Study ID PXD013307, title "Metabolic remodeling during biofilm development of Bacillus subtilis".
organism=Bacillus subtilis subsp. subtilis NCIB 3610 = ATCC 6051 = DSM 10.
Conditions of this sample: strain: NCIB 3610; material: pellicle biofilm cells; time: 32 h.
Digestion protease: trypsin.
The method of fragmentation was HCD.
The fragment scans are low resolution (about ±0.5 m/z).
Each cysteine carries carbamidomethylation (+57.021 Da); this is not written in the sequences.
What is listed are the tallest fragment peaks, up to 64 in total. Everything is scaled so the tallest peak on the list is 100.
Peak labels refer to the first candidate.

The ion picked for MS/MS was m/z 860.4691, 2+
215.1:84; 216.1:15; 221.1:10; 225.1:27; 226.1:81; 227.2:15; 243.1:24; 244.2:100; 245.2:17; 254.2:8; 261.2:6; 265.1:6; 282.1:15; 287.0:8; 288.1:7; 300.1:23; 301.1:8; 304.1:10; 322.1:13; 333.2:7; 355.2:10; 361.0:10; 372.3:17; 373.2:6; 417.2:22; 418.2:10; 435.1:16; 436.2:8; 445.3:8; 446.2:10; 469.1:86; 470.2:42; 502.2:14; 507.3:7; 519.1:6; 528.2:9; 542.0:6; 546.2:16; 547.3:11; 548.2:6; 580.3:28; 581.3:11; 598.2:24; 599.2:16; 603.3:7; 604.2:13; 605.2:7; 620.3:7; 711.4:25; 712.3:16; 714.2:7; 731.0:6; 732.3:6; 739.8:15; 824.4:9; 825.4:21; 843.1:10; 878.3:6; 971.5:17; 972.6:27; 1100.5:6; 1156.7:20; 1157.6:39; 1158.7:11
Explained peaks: 244.2 -> y2 | 372.3 -> y3 | 469.1 -> y4 | 598.2 -> y5 | 711.4 -> y6 | 824.4 -> y7 | 971.5 -> y8 | 1156.7 -> y10 | 243.1 -> b2 | 300.1 -> b3 | 226.1 -> y2-H2O | 355.2 -> y3-NH3 | 580.3 -> y5-H2O | 620.3 -> y11-H2O++ | 225.1 -> b2-H2O | 282.1 -> b3-H2O | 445.3 -> b4-H2O | 546.2 -> b5-H2O | 603.3 -> b6-H2O | 732.3 -> b7-NH3 | 878.3 -> b8-H2O | 215.1 -> a2 | 435.1 -> a4 | 373.2 -> y3 M+1 | 581.3 -> y5-H2O M+1
Assignment: EIGYTGQFLIEPKPK, probability 99%
Monoisotopic mass: 1718.9243 Da | Source protein: Xylose isomerase (xylA, P0CI80) | Position in protein: 228-242 | Species: Bacillus subtilis | Measured neutral mass: 1718.924 Da | Order not fixed by the main ion series: E1-I2, Y4-T5, G6-Q7, P14-K15